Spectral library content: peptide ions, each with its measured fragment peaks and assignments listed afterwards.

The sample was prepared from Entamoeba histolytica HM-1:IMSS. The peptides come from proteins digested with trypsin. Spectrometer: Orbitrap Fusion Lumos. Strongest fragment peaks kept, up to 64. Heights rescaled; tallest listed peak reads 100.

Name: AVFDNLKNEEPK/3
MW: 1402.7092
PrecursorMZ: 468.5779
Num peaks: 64
147.113 19 y1
171.113 31 b2
171.122 3
185.056 2
191.118 3
200.140 13 int. NL-CO
217.097 5
219.148 9
226.155 16 y2-H2O
228.134 4 int. NL
230.078 13 int. DN
235.108 13 int. FD-CO
244.093 3 int. NE
244.166 100 y2
244.213 5
246.180 2
263.103 24 int. FD
300.203 5
343.162 4 int. DNL
349.150 3
355.199 10 y3-H2O
372.699 3 y6^2
373.136 7 int. NEE
373.208 3 y3
377.145 32 int. FDN
429.241 5 y7^2
445.207 3
462.235 10
477.748 4 y8-NH3^2
486.261 19 y8^2
490.229 7 int. FDNL
501.230 13 int. KNEE
502.248 4 y4
535.265 8 y9-NH3^2
543.775 30 y9^2
588.834 3
599.264 3 y5-NH3
608.304 4 y10-H2O^2
608.802 9 y10-NH3^2
614.316 5
616.293 28 y5
617.308 86 y10^2
622.887 2
666.841 4 y11^2
667.345 7 y11^2 iso1
714.351 3
726.378 4 y6-H2O
728.357 6
732.365 2
744.388 39 y6
843.385 4
857.470 15 y7
861.409 5
862.409 5
874.056 3
945.436 3
956.411 3
971.514 11 y8
973.426 5
990.451 16
1068.530 3 y9-H2O
1069.515 4 y9-NH3
1086.537 10 y9
1097.515 3
How sure: 0.99

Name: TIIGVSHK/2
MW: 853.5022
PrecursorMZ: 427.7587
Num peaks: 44
98.984 4
101.071 5
102.055 1
110.071 5 immonium H
120.081 2
129.102 5 y1-H2O
130.086 3 y1-NH3
136.076 4
142.123 2
143.118 3 int. IG-CO
147.113 4 y1
156.077 1
157.133 1
169.133 1
171.113 1 int. IG
175.119 2
187.144 100 a2
199.180 2
203.128 1
208.953 2
215.139 23 b2
225.098 5 int. SH
244.213 4
266.161 4 y2-H2O
284.171 8 y2
300.203 2
320.692 5 y6^2
353.193 4 y3-H2O
359.029 3
363.177 1
371.204 8 y3
381.188 3 int. GVSH
399.199 2
466.277 4
470.273 3 y4
476.262 2
494.272 6
509.282 2 y5-H2O
512.283 4
527.293 28 y5
540.239 1
622.367 6 y6-H2O
640.377 53 y6
753.462 1 y7
How sure: 0.99

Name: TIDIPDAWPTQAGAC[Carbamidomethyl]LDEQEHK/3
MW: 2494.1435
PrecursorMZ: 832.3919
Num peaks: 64
175.119 7
185.165 6
187.144 85 a2
199.108 6 int. PT
199.181 29
201.124 14
213.087 12 int. PD
215.139 42 b2
216.098 12
227.176 15
228.134 6
244.093 15
244.213 28
272.171 5
284.124 51 int. PDA
300.203 12
312.155 7 b3-H2O
327.166 6 int. PTQ
330.166 100 b3
341.219 15
362.222 13
413.218 6 y3
415.255 10
442.209 25
470.204 19 int. PDAW
470.263 5
554.303 8
594.299 5
596.318 10
597.327 11
665.339 9
667.351 9
670.312 10 y5
785.341 6 y6
791.408 5
792.359 26 y14^2
799.914 5
800.419 9
823.909 8
851.468 6
852.467 6
885.396 7 y15^2
885.901 10 y15^2 iso1
898.423 5 y7
922.503 6
923.499 6
994.549 8
1019.554 5
1026.959 12 y18^2
1058.455 10 y8
1095.592 5
1186.512 19 y10
1191.644 19
1192.647 41
1193.650 44
1257.551 18 y11
1368.585 6 y12-NH3
1386.608 5
1435.731 7
1436.735 15
1486.659 7 y13
1565.699 5 y14-H2O
1566.689 7 y14-NH3
1583.713 60 y14
How sure: 0.99

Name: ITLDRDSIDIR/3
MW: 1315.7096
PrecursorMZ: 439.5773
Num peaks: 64
137.079 2
142.123 8
147.113 6
152.107 2
156.113 2
158.092 4 y1-NH3
159.091 2
169.133 2
173.128 3 int. SI-CO
175.119 16 y1
182.081 2
183.113 1 int. SI-H2O
187.144 20 a2
188.071 3
197.128 3 b2-H2O
201.123 3 int. SI
202.082 1
205.097 3
207.113 4
215.139 8 b2
221.145 2
235.107 2
244.093 3
244.213 10
267.116 2
270.192 2 y2-H2O
271.177 4 y2-NH3
276.134 2
288.203 100 y2
295.085 2
300.203 8
302.084 1
319.111 2
374.239 1
397.292 1
403.229 3 y3
437.741 5 y7^2
441.268 2
461.778 3
495.254 3 y8^2
532.327 2
551.796 21 y9^2
580.309 1
587.278 6
593.313 3 y10-H2O^2
601.294 2
602.320 40 y10^2
607.308 2
609.346 1
688.327 1
700.362 1 y6-H2O
702.305 3
718.370 3 y6
743.404 2
773.413 1 a7
801.410 2 b7
815.388 22
844.454 3
872.414 2
898.424 2
899.416 1
916.436 42
926.420 2
972.470 3 y8-NH3
How sure: 0.99

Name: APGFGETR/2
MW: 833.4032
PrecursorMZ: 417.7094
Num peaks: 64
88.039 4
91.057 4
101.071 2
110.071 3
112.087 2 immonium R-NH3
114.102 2
115.087 1
120.081 8 immonium F
127.086 4 int. PG-CO
129.102 16
130.086 6
136.076 8
141.102 26 a2
143.118 1
147.113 10
155.081 17 int. PG
155.117 1
157.134 2
158.092 2 y1-NH3
166.086 2
169.097 14 b2
169.134 4
173.129 3
175.119 13 y1
177.102 4
183.113 2
187.144 1
197.128 3
200.139 3
201.123 1
221.144 1
226.119 6 b3
226.155 2
244.166 6
244.213 13
259.140 3 y2-NH3
274.154 1
276.167 18 y2
291.135 1
300.203 6
302.150 4 int. PGF
303.214 2
305.153 2 y5^2
328.963 2
341.219 4
344.978 2
345.193 3
345.977 2
346.974 10
382.190 71 y7^2
387.183 3
397.292 3
405.209 2 y3
448.170 1
460.222 1
462.231 26 y4
488.215 1 int. PGFGE
538.250 1
609.298 26 y5
649.295 2 y6-NH3
666.319 100 y6
676.305 2
708.356 4
763.372 10 y7
How sure: 0.99

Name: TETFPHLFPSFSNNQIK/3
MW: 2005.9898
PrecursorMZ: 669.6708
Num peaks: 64
157.097 9
159.092 100
168.066 14
170.060 31
173.129 9
175.119 9
185.092 25
186.124 11
187.087 8
201.124 15
203.103 86 a2
207.124 9
213.087 8 b2-H2O
221.129 12
229.119 8
231.098 55 b2
234.128 29
235.119 47
244.213 33
251.151 10
260.197 23 y2
261.139 15
289.134 58
300.203 18
306.160 73
317.128 16
334.155 26
348.204 12 int. PHL
359.265 11
361.026 8
414.145 11
431.170 10
433.155 10
440.280 23
440.781 45
448.198 15
483.235 10 int. TFPH
495.271 13 int. FPHL
517.768 13 y9^2
532.225 12
571.254 9
575.341 12
596.319 13
646.265 8
676.387 24
703.373 29 y6
713.323 8 b6
743.388 10
764.899 18 y13^2
791.414 45
808.402 8 b7-H2O
826.411 11 b7
850.442 17 y7
890.483 31
937.473 23 y8
973.475 11 b8
987.504 9
1004.525 93
1016.518 8 y9-H2O
1017.504 10 y9-NH3
1034.526 73 y9
1151.593 39
1181.594 29 y10
1294.680 15 y11
How sure: 0.99